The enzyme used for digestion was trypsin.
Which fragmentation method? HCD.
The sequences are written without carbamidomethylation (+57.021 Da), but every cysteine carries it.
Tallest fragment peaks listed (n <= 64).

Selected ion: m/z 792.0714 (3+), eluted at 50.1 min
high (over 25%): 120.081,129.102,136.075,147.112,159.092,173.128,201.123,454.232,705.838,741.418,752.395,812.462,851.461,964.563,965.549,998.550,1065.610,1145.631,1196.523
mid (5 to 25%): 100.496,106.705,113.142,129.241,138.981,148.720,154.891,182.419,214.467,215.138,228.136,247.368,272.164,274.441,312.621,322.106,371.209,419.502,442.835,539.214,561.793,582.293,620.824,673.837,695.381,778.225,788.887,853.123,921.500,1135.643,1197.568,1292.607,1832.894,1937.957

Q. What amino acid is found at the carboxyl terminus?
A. It is lysine (K).

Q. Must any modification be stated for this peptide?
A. Yes, modified as follows: oxidation on M8.

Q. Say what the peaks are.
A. 147.112 y1 +K, 454.232 y4 +YSG, 582.293 y5 +Q, 695.381 y6 +L, 752.395 y7 +G, 851.461 y8 +V, 964.563 y9 +L, 1065.610 y10 +T, 201.123 b2 +SL, 1196.523 b9, 705.838 b11^2 +LT, 129.102 y1-H2O, 1292.607 b10-NH3, 173.128 a2, 120.081 imm F, 136.075 imm Y, 159.092 imm W

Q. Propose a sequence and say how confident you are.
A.
- SLFWKEEM(+15.99)ELTLVGLQYSGK (prob. 99%)